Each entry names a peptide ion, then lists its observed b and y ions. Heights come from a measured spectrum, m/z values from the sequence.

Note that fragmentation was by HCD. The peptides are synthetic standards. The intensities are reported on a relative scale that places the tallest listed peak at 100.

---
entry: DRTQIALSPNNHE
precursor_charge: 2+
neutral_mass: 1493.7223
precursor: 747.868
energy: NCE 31
peak_list:
  285.119: 70  # y2
  399.162: 22  # y3
  501.242: 11  # b4
  610.258: 84  # y5
  614.326: 32  # b5
  674.342: 70  # b12++
  685.363: 19  # b6
  690.355: 54  # y12++
  697.290: 59  # y6
  798.447: 84  # b7
  810.374: 14  # y7
  881.411: 30  # y8
  885.479: 100  # b8
  994.495: 8  # y9
  1096.575: 32  # b10
  1210.617: 89  # b11

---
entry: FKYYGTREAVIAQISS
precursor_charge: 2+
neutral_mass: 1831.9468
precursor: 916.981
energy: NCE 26
peak_list:
  193.082: 5  # y2
  276.171: 10  # b2
  306.166: 6  # y3
  434.225: 5  # y4
  439.234: 6  # b3
  505.262: 5  # y5
  608.311: 7  # b10++
  618.346: 3  # y6
  664.854: 14  # b11++
  700.372: 23  # b12++
  764.401: 89  # b13++
  820.943: 52  # b14++
  864.459: 25  # b15++
  917.494: 100  # y9
  1116.547: 5  # b9
  1215.616: 15  # b10
  1231.664: 4  # y12
  1328.700: 23  # b11
  1394.727: 4  # y13
  1399.737: 14  # b12
  1527.795: 11  # b13
  1557.791: 6  # y14

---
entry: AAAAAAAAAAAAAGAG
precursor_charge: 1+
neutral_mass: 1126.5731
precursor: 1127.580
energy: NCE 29
peak_list:
  214.119: 3  # b3
  285.156: 10  # b4
  356.193: 23  # b5
  427.230: 45  # b6
  498.267: 67  # b7
  569.304: 87  # b8
  640.341: 100  # b9
  711.378: 90  # b10
  782.416: 62  # b11
  853.453: 25  # b12
  924.490: 5  # b13
  981.511: 7  # b14
  1052.548: 1  # b15

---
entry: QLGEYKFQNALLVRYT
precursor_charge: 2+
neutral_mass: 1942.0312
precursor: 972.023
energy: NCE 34
peak_list:
  242.150: 15  # b2
  283.129: 2  # y2
  299.171: 13  # b3
  428.214: 12  # b4
  439.230: 27  # y3
  538.298: 19  # y4
  539.306: 2  # y9++
  590.293: 2  # b10++
  591.277: 4  # b5
  651.382: 26  # y5
  676.888: 9  # y11++
  719.372: 1  # b6
  758.420: 5  # y12++
  764.466: 19  # y6
  822.941: 4  # y13++
  830.962: 2  # b14++
  835.504: 19  # y7
  851.452: 7  # y14++
  866.441: 3  # b7
  907.994: 3  # y15++
  912.494: 2  # b15++
  949.547: 37  # y8
  994.499: 2  # b8
  1077.605: 54  # y9
  1179.579: 1  # b10
  1224.674: 100  # y10
  1352.769: 40  # y11
  1515.832: 23  # y12
  1644.874: 5  # y13
  1701.896: 23  # y14

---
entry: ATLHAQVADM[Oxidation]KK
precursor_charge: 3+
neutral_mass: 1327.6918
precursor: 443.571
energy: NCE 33
peak_list:
  147.113: 23  # y1
  173.092: 35  # b2
  211.625: 11  # y3++
  275.208: 27  # y2
  304.657: 10  # y5++
  422.243: 43  # y3
  423.235: 38  # b4
  494.272: 30  # b5
  522.269: 80  # y9++
  537.270: 52  # y4
  578.811: 26  # y10++
  608.307: 100  # y5
  622.331: 64  # b6
  629.335: 22  # y11++
  707.376: 31  # y6
  721.399: 25  # b7
  835.434: 21  # y7
  906.471: 47  # y8
  907.463: 26  # b9